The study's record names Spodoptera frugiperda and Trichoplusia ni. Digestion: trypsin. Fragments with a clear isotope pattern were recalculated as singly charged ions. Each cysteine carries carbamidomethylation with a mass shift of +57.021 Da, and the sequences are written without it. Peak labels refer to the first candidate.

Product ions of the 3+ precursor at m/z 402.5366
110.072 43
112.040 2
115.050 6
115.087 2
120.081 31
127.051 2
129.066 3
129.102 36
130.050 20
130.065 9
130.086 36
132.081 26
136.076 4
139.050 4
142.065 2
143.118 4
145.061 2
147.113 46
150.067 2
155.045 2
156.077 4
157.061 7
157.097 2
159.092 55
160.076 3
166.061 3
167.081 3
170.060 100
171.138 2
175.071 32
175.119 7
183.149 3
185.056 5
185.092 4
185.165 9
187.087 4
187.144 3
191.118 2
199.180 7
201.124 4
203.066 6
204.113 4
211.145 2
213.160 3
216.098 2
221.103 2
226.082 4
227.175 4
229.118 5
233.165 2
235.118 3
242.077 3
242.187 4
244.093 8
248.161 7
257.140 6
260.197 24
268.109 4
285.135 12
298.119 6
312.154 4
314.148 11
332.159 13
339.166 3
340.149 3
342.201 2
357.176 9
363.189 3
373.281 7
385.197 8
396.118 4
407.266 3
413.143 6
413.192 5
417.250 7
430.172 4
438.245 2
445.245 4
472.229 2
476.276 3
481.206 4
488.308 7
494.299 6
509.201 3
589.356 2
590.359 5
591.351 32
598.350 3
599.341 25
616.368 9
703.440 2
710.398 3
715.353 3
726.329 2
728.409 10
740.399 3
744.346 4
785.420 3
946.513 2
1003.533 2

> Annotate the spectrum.
y1 (147.113), y2 (260.197), y3 (407.266), y4 (494.299), y5 (591.351), y6 (728.409), y7^2+ (438.245), y8 (946.513), y9 (1003.533), b2 (203.066), y1-H2O (129.102), y1-NH3 (130.086), y2-H2O (242.187), y6-H2O (710.398), b2-H2O (185.056), b3-H2O (242.077), a2 (175.071), internal SGA (216.098), internal PSF-H2O (314.148), internal PSF (332.159), internal GAFH (413.192), internal PSFI (445.245), H immonium (110.072), F immonium (120.081)

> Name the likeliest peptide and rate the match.
  DSGAFHPSFIK: 99%

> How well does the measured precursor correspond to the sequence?
The error is +0.2 ppm relative to the theoretical m/z of 402.5365.

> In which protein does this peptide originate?
SFRICE_007217 (SFRICE_007217, A0A2H1VM78, Spodoptera frugiperda), residues 458 to 468; it is shared, with other genes numbering 2.